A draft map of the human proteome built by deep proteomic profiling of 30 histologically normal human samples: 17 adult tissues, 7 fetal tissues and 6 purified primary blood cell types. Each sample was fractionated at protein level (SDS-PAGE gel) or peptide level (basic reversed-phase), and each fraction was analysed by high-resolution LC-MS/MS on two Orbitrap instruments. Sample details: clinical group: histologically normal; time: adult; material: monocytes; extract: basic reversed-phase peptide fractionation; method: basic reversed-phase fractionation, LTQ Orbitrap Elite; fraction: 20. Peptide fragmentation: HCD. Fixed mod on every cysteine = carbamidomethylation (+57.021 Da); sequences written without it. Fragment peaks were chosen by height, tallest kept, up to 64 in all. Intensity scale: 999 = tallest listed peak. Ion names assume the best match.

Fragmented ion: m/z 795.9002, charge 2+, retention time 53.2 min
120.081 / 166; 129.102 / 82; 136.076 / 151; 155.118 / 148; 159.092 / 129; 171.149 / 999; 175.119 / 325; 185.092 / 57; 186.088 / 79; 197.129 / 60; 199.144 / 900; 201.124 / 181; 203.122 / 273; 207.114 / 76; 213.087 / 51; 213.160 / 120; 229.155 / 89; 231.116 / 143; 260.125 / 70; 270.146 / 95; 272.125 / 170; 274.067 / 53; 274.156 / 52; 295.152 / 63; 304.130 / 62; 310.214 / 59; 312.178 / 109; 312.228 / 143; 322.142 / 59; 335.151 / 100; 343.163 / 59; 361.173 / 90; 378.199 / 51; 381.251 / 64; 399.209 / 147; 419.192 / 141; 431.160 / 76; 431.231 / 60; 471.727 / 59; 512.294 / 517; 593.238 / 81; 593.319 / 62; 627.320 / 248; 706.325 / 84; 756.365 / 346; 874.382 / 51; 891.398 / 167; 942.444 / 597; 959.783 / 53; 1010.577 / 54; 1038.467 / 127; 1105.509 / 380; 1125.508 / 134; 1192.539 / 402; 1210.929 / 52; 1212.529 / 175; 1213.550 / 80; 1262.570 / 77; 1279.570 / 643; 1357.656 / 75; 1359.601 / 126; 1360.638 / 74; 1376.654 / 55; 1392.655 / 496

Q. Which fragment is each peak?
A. y1 175.119; y2 312.178; y3 399.209; y4 512.294; y5 627.320; y6 756.365; y7 942.444; y7 2+ 471.727; y8 1105.509; y9 1192.539; y10 1279.570; y11 1392.655; b2 199.144; b3 312.228; y2-NH3 295.152; b4-H2O 381.251; a2 171.149; internal LS 201.124; internal VL 213.160; internal WED 431.160; imm. Y 136.076; imm. W 159.092

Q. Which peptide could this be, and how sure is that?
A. VVLSSYWEDISHR
Estimated confidence: near certain

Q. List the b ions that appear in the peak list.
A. b2 and b3.